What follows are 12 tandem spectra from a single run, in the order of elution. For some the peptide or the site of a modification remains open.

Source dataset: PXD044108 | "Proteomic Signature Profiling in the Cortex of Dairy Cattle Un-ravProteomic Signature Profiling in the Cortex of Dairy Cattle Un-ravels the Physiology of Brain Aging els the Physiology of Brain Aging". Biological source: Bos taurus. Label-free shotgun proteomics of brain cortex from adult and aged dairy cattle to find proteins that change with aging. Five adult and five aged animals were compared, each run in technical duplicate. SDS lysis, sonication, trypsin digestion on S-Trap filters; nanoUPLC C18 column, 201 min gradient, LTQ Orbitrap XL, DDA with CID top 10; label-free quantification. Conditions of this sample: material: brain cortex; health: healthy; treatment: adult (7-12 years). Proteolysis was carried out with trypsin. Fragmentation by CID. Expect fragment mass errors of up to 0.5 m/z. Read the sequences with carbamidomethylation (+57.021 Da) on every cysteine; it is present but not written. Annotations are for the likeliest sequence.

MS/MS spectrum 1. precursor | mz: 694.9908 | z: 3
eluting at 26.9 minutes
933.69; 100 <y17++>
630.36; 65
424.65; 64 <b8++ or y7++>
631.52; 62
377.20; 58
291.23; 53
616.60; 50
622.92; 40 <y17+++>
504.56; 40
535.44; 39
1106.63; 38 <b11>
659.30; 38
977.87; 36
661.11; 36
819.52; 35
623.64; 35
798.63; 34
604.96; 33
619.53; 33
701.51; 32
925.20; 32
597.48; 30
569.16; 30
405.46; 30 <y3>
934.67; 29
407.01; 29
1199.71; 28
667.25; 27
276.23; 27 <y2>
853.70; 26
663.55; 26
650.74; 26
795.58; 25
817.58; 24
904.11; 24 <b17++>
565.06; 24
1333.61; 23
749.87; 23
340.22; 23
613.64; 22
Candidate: TDGSQKTESTAEGKEQEEK picked at isotope +1 (confidence 40%)

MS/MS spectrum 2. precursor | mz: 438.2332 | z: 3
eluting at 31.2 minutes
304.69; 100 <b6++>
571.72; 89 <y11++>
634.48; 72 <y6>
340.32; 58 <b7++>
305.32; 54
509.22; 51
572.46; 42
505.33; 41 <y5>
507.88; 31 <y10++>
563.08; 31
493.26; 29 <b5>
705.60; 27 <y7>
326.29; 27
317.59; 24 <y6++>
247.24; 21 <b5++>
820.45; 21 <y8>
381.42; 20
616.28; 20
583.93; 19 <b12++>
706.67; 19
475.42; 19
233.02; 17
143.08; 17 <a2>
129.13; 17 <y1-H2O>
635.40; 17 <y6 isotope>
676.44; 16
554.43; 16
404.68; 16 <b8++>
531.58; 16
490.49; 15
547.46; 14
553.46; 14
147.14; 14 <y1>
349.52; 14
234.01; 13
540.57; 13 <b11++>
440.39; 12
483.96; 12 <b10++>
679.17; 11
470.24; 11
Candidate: GLKGHDAQ[Deamidated]GTLSK (confidence 99%)
Bond coverage: 9 of 12
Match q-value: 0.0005
From protein: Myelin basic protein (MBP, P02687)
Protein's organism: Bos taurus

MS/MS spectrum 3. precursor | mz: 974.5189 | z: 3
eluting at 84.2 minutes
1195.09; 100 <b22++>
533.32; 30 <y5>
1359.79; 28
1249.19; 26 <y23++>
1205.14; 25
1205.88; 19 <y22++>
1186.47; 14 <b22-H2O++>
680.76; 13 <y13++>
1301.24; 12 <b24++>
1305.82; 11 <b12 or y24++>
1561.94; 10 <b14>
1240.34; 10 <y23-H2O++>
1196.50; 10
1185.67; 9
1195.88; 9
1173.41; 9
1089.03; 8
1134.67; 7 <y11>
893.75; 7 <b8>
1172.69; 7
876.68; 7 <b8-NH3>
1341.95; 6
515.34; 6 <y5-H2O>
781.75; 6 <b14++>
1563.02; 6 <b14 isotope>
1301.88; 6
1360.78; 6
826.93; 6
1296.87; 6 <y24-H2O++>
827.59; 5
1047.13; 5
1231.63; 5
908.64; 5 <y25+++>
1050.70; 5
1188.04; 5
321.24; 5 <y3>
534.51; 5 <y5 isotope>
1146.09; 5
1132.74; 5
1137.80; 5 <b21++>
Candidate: TPILSPQRPLTTQQPQ[Deamidated]SGTLKDPDSSK (confidence 30%); else TPILSPQRPLTTQQ[Deamidated]PQSGTLKDPDSSK (confidence 30%); else TPILSPQRPLTTQ[Deamidated]QPQSGTLKDPDSSK (confidence 20%)

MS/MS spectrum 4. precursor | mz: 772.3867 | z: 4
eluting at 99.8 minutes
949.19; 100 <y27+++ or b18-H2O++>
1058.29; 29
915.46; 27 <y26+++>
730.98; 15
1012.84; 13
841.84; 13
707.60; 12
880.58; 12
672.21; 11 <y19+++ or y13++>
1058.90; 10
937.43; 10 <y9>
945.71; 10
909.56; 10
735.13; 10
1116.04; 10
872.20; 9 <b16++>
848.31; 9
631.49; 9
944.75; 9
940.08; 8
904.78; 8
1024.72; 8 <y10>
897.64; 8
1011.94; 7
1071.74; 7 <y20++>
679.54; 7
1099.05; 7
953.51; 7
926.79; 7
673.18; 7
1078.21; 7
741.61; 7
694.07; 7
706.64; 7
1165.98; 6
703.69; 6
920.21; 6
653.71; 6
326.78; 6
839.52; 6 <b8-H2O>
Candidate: LQTDQAEASKPTWGTQGDFSTTHALPAVK picked at isotope +1 (confidence 35%)

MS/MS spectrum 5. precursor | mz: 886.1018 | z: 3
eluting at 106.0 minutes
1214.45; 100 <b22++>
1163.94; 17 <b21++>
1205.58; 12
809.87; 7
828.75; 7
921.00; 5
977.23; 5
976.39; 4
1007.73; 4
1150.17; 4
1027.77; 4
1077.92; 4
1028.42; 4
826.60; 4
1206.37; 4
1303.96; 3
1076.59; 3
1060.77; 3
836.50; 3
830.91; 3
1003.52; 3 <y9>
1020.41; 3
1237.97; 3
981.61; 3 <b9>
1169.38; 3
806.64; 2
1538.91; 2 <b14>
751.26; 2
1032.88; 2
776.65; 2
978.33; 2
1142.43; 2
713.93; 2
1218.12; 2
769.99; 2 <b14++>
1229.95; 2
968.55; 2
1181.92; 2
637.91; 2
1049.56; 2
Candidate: LNQKPPSSEELEGENPGKEFDTPL picked at isotope +1 (confidence 55%); else LNQKPPSSEELEGEN[Deamidated]PGKEFDTPL (confidence 25%)
From protein: 1-phosphatidylinositol 4,5-bisphosphate phosphodiesterase beta-1 (PLCB1, P10894)
Protein's organism: Bos taurus

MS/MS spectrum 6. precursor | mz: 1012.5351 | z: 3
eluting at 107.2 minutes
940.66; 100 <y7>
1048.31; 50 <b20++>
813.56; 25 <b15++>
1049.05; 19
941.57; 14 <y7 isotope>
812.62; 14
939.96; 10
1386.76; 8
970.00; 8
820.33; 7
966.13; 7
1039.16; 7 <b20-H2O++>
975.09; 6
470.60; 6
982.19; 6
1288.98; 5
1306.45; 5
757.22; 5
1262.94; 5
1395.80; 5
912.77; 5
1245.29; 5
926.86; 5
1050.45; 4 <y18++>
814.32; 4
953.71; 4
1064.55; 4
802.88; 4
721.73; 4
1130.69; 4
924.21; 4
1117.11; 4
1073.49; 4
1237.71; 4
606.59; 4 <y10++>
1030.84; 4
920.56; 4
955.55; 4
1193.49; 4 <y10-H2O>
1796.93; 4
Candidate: IPAQSVILLHACAHNPTGVDPRPEQWK picked at isotope +1 (confidence 55%)

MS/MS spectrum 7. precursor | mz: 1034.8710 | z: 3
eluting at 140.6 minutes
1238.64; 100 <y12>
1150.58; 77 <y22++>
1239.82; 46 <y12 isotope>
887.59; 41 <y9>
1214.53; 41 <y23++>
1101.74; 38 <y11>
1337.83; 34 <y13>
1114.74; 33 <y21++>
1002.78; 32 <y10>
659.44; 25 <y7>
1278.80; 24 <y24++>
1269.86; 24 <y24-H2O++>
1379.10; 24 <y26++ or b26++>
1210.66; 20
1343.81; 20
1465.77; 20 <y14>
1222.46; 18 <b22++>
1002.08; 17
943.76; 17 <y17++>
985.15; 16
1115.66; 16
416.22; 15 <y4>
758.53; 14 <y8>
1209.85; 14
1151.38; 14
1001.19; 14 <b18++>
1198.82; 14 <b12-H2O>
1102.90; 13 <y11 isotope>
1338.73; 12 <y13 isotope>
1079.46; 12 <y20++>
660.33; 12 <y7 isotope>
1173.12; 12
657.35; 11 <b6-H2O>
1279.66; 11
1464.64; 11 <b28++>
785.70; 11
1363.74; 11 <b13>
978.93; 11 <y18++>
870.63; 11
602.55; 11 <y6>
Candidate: MLTAEEKAAVTAFWSKVHVDEVGGEALGR picked at isotope +1 (confidence 99%)
Bond coverage: 19 of 28
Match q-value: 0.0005
From protein: Hemoglobin beta (HBB, D4QBB3)
Protein's organism: Bos taurus

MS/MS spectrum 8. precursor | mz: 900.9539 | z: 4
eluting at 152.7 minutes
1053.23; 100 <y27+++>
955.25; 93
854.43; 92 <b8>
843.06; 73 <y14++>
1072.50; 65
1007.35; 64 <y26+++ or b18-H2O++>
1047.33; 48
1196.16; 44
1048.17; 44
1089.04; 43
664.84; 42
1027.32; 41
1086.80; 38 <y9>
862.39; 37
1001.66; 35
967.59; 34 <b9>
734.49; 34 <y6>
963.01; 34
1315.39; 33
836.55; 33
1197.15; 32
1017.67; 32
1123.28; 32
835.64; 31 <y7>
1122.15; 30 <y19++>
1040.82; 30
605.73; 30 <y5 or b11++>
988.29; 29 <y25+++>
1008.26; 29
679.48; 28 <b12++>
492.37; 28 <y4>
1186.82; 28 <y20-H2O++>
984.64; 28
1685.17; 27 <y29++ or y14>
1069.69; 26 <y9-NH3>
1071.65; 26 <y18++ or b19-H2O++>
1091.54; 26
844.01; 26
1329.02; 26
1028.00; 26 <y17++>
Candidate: ACVIHGTDLKDFTSEQIDEILQNHTEIVFAR picked at isotope +1 (confidence 90%)
Bond coverage: 11 of 30
From protein: Sodium/potassium-transporting ATPase subunit alpha (ATP1A3, F1MR06)
Protein's organism: Bos taurus

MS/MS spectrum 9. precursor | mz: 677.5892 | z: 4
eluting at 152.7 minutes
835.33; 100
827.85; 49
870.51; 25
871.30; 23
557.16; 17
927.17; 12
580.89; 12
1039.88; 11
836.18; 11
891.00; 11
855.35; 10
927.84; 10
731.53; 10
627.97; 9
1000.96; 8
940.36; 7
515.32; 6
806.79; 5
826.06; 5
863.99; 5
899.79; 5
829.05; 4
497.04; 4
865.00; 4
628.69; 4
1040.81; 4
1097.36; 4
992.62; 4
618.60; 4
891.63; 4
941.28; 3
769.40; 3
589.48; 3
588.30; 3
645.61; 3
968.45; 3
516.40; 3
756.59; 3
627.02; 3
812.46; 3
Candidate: unidentified

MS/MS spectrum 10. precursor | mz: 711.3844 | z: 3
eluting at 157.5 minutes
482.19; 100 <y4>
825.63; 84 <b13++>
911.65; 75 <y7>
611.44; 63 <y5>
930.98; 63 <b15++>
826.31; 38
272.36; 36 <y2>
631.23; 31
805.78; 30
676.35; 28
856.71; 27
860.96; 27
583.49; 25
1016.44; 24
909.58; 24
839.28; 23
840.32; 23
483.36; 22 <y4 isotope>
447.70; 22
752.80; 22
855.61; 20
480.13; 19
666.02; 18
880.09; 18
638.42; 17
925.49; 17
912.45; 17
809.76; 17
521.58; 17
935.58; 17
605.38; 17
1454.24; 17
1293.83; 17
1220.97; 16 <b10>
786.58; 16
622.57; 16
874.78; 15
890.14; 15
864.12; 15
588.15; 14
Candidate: KNQLLLEFSFWNEPIPR picked at isotope +1 (confidence 55%); else KNQLLLEFSFWN[Deamidated]EPIPR (confidence 10%); else KN[Deamidated]QLLLEFSFWNEPIPR (confidence 5%)

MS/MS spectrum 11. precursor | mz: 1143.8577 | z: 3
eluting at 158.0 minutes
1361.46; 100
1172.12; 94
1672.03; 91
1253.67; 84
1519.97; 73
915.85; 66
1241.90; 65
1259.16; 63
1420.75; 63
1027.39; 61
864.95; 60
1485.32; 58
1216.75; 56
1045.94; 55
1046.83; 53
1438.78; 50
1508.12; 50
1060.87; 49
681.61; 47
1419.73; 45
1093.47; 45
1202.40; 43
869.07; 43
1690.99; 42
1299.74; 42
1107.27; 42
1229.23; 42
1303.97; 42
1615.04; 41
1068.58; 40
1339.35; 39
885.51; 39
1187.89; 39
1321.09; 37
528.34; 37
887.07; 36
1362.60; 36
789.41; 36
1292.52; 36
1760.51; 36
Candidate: no confident match

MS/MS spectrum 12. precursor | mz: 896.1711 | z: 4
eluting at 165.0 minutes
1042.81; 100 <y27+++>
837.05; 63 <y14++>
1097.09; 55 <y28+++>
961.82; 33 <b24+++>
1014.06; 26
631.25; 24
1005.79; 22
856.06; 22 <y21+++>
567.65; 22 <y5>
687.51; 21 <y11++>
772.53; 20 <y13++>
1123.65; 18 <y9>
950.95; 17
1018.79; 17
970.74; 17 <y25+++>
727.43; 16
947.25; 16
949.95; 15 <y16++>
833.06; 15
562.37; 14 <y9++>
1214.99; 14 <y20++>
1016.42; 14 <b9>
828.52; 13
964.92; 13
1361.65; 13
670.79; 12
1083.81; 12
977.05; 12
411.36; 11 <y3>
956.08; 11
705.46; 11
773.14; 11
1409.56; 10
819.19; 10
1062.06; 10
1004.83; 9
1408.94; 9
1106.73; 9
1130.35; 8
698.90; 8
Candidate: EYYSEADASHCIQQILEAVLHCHQMGVVHR picked at isotope +1 (confidence 85%)
Bond coverage: 13 of 29